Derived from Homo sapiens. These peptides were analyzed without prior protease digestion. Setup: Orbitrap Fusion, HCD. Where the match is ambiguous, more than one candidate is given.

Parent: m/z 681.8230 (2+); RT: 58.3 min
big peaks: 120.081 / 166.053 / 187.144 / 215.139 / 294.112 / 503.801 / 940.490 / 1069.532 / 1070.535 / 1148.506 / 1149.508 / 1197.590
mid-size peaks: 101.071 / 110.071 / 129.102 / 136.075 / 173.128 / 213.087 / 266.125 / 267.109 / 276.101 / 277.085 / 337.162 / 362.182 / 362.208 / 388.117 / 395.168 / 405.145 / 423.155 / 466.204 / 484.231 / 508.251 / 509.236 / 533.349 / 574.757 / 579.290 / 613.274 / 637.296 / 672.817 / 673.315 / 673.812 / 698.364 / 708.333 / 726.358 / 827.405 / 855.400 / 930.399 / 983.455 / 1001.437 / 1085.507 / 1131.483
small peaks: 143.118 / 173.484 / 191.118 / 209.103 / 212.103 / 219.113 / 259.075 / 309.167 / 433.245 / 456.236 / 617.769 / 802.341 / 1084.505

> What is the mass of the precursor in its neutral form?
Using (m/z − 1.00728) × 2, the mass is 1361.631 Da.

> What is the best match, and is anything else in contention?
TLFAGAHELEQM(+15.99)
Confidence: firm, 99%

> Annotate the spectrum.
Imm-Q = 101.071; Imm-H = 110.071; Imm-F = 120.081; y1+ = 166.053; a2+ = 187.144; int. FA-CO = 191.118; int. AH = 209.103; b2+ = 215.139; int. FA = 219.113; int. GAH = 266.125; int. HE = 267.109; y2-H2O+ = 276.101; y2-NH3+ = 277.085; y2+ = 294.112; int. AGAH = 337.162; b3+ = 362.208; int. GAHE = 395.168; y3-H2O+ = 405.145; y3+ = 423.155; b4+ = 433.245; int. HELE = 509.236; y10++ = 574.757; precursor-H2O++ = 672.817; precursor-NH3++ = 673.315; precursor-NH3++ isotope = 673.812; b7+ = 698.364; y6+ = 802.341; b8+ = 827.405; y8+ = 930.399; b9+ = 940.490; y9+ = 1001.437; b10+ = 1069.532; b10+ isotope = 1070.535; y10-CH4SO+ = 1084.505; y10-NH3+ = 1131.483; y10+ = 1148.506; y10+ isotope = 1149.508; b11+ = 1197.590

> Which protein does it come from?
Mitogen-activated protein kinase 6 (MAPK6, Q16659), residues 230 to 241.

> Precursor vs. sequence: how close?
The expected m/z is 681.8216, making the error +2.1 ppm.

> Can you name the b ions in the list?
b2, b3, b4, b7, b8, b9, b10 and b11.